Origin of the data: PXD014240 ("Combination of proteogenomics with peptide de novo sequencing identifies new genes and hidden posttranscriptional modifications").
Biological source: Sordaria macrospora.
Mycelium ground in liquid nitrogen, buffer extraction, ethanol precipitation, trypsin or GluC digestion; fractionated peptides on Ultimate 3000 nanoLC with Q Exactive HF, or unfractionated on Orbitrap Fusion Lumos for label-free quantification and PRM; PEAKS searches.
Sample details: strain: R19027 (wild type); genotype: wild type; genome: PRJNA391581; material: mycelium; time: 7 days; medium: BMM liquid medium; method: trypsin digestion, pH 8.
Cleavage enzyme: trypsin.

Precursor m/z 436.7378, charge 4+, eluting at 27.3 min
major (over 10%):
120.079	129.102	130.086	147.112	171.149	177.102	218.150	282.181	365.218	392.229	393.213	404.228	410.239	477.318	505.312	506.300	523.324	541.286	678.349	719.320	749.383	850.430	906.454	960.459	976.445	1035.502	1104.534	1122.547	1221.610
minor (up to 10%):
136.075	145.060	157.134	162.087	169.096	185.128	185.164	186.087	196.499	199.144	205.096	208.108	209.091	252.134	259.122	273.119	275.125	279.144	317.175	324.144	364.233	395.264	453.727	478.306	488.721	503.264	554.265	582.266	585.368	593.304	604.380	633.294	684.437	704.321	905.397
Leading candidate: QPALLVSGQTAHHWAK (confidence 0.99)
Mods: none; Chemical formula: C79H122N24O21; Error: +0.3 ppm; Intensity explained: 68%; Backbone bonds with an ion: 11 of 15; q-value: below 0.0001; From protein: Uncharacterized protein (SMACR_08024, A0A8S8ZP61); Position in protein: 70-85; Neutral mass: 1742.922 Da; Stretches of unproven order: Q1-L4, G8-Q9
Fragment annotation:
1122.547,y10
505.312,b5-18
523.324,b5
392.229,b4-18
850.430,y7
1035.502,y9
393.213,b4-17
1104.534,y10-18
129.102,y1-18
404.228,y3
541.286,y4
678.349,y5
749.383,y6
410.239,b4
218.150,y2
147.112,y1
1221.610,y11
506.300,b5-17
130.086,y1-17
282.181,int. PAL
145.060,int. SG
157.134,int. AL-28
208.108,b2-18
209.091,b2-17
324.144,int. HW
169.096,int. PA
279.144,b3-18
186.087,int. GQ
273.119,int. SGQ
275.125,int. HH
395.264,int. PALL
604.380,b6-18
185.128,int. AL